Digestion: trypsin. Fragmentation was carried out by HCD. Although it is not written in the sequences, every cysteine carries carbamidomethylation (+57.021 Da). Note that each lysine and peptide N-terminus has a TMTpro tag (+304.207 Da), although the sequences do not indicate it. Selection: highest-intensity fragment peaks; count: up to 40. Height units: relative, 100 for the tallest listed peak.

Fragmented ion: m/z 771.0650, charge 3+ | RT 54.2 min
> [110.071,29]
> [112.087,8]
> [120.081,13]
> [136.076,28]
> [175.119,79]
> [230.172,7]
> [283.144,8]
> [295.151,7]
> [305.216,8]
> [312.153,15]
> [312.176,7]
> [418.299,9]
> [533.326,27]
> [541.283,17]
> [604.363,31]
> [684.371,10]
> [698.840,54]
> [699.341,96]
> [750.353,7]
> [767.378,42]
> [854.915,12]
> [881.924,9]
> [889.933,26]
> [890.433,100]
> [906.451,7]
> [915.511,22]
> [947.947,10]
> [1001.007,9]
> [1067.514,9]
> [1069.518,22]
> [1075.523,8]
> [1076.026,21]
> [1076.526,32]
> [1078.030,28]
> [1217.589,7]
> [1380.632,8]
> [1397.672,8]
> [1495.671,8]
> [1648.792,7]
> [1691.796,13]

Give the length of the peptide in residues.
16 residues.

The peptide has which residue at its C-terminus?
Arginine, R.

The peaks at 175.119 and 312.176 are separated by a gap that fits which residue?
The observed gap, 137.057, agrees with the residue mass of histidine (H), 137.059.

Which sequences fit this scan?
1) LDAPVDYFYRPETQHR, 99%

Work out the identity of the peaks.
ion	m/z
y1	175.12
y10++	698.84
y6	767.38
b3	604.36
imm H	110.07
imm Y	136.08
b2	533.33
y14++	889.93
b6	915.51
y8-NH3	1069.52
y4	541.28
int(PVD)	312.15
imm F	120.08
b1	418.30
intact tag	305.22
imm R-NH3	112.09
y2	312.18
y6-NH3	750.35
y2-NH3	295.15
y7-NH3	906.45

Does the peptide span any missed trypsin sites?
None present.

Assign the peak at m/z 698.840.
The peak at m/z 698.840 is y10++: the last 10 residues (YFYRPETQHR), charge 2+.